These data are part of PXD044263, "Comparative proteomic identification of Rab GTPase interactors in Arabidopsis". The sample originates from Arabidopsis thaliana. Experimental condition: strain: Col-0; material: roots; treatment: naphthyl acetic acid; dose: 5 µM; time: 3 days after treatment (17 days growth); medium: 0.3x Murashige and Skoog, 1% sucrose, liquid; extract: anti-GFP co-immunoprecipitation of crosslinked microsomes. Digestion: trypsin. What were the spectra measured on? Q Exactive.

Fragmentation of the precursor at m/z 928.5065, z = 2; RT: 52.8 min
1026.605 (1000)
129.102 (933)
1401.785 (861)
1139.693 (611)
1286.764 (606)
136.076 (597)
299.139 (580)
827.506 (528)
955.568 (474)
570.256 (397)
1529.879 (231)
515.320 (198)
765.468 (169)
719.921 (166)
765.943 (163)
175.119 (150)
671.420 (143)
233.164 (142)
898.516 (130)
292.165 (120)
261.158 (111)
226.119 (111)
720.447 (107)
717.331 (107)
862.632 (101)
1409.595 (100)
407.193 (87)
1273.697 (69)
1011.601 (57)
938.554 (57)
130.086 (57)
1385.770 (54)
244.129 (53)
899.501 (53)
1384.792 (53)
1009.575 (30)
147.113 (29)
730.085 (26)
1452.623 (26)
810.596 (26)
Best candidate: YYKDFLAQGVRPSALK
Confidence: secure
Alternative assignments: none
Molecular formula: C87H134N22O23
Error: -0.4 ppm
Intensity explained: 83%
Cleavages seen: 10 of 15
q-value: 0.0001
Precursor neutral mass: 1854.998 Da
Residues the ladder does not order: G9-V10, P12-L15
Matched peaks:
1026.605 y10
129.102 y1-H2O
1401.785 y13
1139.693 y11
1286.764 y12
136.076 imm. Y
299.139 a2
827.506 y8
955.568 y9
570.256 b4
1529.879 y14
515.320 y5
671.420 y6
233.164 internal-FL-CO
292.165 internal-YK
261.158 internal-FL
717.331 b5
407.193 internal-YKD
130.086 y1-NH3
244.129 internal-KD
1009.575 y10-NH3
147.113 y1